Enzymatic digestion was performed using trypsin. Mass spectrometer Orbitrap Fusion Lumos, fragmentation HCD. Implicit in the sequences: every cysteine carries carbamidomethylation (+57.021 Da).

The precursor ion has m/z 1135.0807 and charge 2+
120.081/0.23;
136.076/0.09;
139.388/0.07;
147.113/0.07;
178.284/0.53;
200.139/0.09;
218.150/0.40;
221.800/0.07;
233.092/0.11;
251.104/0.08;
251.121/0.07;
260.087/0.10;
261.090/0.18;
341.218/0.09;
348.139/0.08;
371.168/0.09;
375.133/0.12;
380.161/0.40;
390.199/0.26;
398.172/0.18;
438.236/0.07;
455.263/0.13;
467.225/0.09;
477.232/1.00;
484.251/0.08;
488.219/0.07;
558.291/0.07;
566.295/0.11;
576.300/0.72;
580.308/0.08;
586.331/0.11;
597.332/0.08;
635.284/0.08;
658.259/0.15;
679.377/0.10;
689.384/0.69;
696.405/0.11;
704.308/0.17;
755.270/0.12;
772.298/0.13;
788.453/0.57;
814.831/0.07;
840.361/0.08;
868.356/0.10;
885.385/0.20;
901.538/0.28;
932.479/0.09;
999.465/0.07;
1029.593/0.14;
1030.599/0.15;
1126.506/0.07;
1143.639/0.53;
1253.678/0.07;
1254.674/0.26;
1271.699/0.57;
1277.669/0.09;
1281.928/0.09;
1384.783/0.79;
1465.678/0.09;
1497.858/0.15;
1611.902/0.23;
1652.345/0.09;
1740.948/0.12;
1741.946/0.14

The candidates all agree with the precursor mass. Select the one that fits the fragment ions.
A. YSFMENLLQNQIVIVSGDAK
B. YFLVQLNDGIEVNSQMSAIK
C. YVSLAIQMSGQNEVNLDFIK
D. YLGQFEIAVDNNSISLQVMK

A - YSFMENLLQNQIVIVSGDAK.

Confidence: near certain
Marked peaks: y5 = 477.232; y13 = 1384.783; y6 = 576.300; y7 = 689.384; y12 = 1271.699; y8 = 788.453; y11 = 1143.639; y2 = 218.150; b3-H2O = 380.161; y9 = 901.538; y4 = 390.199; y12-NH3 = 1254.674; F immonium = 120.081; y15 = 1611.902; b7 = 885.385; ME internal = 261.090; b3 = 398.172; y14 = 1497.858; y10 M+1 = 1030.599; b5 = 658.259; y16 M+1 = 1741.946; y10 = 1029.593; NQIV internal = 455.263; b6 = 772.298; b6-NH3 = 755.270; MEN internal = 375.133; y16 = 1740.948; b2-H2O = 233.092; b7-NH3 = 868.356; SGD internal = 260.087; Y immonium = 136.076; QNQ internal = 371.168; y2-H2O = 200.139; NLL internal = 341.218; LQNQ internal = 484.251; b2 = 251.104; MENL internal = 488.219; y1 = 147.113; y6-H2O = 558.291; y12-H2O = 1253.678